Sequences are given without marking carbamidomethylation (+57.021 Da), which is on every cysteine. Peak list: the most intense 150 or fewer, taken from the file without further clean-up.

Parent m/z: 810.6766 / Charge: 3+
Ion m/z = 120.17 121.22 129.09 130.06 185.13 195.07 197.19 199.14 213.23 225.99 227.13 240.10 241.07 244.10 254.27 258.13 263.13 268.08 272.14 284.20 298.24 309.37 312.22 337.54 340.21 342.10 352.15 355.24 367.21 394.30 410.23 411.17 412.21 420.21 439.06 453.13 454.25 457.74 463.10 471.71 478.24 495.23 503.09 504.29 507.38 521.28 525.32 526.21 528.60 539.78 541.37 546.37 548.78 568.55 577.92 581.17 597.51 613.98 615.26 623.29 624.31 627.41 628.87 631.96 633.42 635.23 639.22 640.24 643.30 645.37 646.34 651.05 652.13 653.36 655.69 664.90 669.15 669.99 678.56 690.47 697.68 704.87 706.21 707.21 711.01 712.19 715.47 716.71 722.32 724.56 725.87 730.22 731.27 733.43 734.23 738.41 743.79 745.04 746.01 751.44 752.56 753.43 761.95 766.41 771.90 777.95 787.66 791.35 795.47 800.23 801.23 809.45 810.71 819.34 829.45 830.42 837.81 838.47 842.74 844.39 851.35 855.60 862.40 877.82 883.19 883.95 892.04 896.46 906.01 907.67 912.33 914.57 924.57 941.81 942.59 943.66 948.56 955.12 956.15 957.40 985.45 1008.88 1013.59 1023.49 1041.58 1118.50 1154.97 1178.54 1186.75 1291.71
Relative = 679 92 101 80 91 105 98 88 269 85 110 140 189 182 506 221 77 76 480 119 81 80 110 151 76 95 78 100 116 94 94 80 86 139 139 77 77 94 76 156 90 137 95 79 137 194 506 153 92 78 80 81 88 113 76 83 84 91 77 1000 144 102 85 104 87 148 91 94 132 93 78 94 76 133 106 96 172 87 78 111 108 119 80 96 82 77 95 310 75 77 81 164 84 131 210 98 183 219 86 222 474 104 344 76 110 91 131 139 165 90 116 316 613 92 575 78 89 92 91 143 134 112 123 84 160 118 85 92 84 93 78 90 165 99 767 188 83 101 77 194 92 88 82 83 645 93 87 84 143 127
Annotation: 254.27 (b2), 263.13 (y5-H3PO4++), 272.14 (y2), 525.32 (y5-H3PO4), 577.92 (b10++), 615.26 (b5), 623.29 (y5), 624.31 (y5 iso1), 745.04 (y12++), 751.44 (y6), 752.56 (y13-H3PO4++), 829.45 (b7), 830.42 (b7 iso1), 855.60 (b15-H3PO4++), 862.40 (y7-H2O), 896.46 (y8-H3PO4), 942.59 (b8), 1041.58 (b9), 1178.54 (y10-H3PO4)
First choice: RPPS[Phospho]PDVIVLS[Phospho]DNEQPSS[Phospho]PR, highly likely; or RPPS[Phospho]PDVIVLS[Phospho]DNEQPS[Phospho]SPR, less likely
Chemical formula: C93H155N28O42P3
Calculated mass: 2429.0067 Da
Matched intensity: 28%
Backbone bonds with an ion: 9 of 19
Taxon: Homo sapiens

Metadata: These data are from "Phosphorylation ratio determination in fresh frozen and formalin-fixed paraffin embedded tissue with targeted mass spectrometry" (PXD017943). Species sampled: Homo sapiens. Sample details: material: fresh frozen brain tissue; clinical group: glioblastoma multiforme. Spectrometer: Orbitrap Fusion Lumos. Fragment masses are of low resolution, good to about 0.5 m/z.